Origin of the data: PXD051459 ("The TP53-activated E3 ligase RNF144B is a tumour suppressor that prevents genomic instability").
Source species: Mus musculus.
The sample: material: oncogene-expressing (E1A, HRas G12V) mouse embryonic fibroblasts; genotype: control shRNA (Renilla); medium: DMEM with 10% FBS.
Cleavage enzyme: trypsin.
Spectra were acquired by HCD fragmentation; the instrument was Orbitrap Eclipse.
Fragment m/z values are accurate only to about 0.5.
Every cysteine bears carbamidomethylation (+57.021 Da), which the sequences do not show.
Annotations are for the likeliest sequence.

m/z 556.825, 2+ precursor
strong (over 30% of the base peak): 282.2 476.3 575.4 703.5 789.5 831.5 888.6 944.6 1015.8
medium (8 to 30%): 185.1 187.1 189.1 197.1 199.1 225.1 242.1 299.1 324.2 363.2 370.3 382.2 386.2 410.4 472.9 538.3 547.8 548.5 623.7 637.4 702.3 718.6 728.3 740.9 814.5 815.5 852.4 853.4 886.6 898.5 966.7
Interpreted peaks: b_3 282.2; y_3 363.2; a_4 382.2; b_4 410.4; y_8 2+ 472.9; y_4 476.3; b_5 538.3; p-H2O 2+ 547.8; y_5 575.4; b_6 637.4; y_6 703.5; y_7-NH3 814.5; y_7 831.5; y_8 944.6; y_9 1015.8
Peptide call: PALQQVLSTR - firm
Modifications: none
Chemical formula: C48H85N15O15
Calculated monoisotopic mass: 1111.6350 Da
Bond coverage: 7 of 9
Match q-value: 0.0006